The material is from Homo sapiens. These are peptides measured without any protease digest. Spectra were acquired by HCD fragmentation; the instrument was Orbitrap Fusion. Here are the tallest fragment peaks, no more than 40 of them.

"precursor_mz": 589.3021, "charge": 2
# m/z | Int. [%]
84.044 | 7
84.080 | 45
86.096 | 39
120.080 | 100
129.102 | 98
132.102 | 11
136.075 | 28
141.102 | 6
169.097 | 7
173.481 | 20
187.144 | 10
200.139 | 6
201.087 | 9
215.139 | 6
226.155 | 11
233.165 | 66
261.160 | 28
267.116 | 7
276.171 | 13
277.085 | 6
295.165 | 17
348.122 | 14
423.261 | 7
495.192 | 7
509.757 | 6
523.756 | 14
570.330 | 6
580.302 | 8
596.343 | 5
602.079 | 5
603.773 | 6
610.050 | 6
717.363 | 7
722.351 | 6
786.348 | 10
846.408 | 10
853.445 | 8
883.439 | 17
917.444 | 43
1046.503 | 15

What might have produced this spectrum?
- FLAEM[Oxidation]FKYL, probability 99%

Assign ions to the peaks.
{"84.04": "Imm-E-18", "84.08": "Imm-K-17", "86.10": "Imm-L/I", "120.08": "Imm-F", "132.10": "y1", "136.08": "Imm-Y", "201.09": "int(AE)", "233.17": "a2", "261.16": "b2", "276.17": "int(FK)", "277.09": "int(EM[Oxidation])", "295.17": "y2", "348.12": "int(AEM[Oxidation])", "423.26": "y3", "495.19": "int(AEM[Oxidation]F)", "523.76": "b8^2", "570.33": "y4", "580.30": "precursor-18^2", "717.36": "y5", "846.41": "y6", "853.45": "y7-64", "883.44": "b7", "917.44": "y7", "1046.50": "b8"}

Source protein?
ER degradation-enhancing alpha-mannosidase-like protein 3 (EDEM3, Q9BZQ6), residues 462 to 470.

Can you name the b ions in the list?
b2, b7 and b8.

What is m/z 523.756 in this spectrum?
m/z 523.756: b8^2, the first 8 residues (FLAEMFKY), charge 2+.

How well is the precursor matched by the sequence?
By calculation the m/z is 589.3017, which means an error of +0.6 ppm.